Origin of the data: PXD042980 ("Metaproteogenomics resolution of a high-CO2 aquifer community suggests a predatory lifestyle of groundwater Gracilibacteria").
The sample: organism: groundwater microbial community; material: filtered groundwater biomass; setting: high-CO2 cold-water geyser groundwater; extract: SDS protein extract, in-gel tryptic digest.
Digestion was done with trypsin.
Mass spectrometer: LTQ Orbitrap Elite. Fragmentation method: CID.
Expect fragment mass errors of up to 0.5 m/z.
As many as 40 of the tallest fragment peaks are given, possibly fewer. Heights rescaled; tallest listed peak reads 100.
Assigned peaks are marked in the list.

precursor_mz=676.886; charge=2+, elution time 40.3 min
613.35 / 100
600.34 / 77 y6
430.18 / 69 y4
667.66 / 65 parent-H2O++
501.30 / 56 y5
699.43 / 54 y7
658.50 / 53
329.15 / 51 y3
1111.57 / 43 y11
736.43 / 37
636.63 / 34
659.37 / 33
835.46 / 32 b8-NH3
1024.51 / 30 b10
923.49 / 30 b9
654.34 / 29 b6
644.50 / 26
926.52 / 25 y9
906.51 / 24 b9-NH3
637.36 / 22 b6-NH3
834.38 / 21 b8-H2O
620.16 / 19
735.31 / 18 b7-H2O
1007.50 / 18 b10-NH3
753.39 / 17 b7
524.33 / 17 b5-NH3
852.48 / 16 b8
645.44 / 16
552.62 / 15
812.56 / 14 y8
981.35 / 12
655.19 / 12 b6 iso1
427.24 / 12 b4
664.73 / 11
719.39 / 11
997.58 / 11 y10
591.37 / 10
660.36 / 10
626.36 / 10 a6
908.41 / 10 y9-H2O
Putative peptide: LQNANLVVATPGR (prob. 99%)
Share of listed intensity explained: 67%
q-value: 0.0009